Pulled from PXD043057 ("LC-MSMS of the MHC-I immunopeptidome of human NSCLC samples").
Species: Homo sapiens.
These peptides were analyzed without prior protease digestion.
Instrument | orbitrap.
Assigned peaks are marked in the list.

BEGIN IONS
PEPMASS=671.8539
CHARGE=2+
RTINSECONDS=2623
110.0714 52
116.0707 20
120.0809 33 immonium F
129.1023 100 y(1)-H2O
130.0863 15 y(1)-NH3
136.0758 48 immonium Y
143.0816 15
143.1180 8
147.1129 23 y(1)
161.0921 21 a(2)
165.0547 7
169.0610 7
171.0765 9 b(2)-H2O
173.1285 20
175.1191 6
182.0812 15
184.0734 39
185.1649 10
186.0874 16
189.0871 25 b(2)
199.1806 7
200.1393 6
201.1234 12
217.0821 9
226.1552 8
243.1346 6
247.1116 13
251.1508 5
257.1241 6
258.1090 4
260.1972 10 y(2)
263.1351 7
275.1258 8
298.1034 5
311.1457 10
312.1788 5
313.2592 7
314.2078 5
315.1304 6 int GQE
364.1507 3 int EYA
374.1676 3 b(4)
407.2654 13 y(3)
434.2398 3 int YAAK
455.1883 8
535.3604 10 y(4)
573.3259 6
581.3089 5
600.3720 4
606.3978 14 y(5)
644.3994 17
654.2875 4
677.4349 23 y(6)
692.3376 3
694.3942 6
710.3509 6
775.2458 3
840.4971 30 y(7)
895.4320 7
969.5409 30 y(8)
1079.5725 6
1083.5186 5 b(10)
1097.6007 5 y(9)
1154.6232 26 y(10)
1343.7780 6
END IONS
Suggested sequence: STGQEYAAKFLK
Certainty: confident
Mods: none
Formula: C61H95N15O19
Bonds covered: 10 of 11
Taxon: Homo sapiens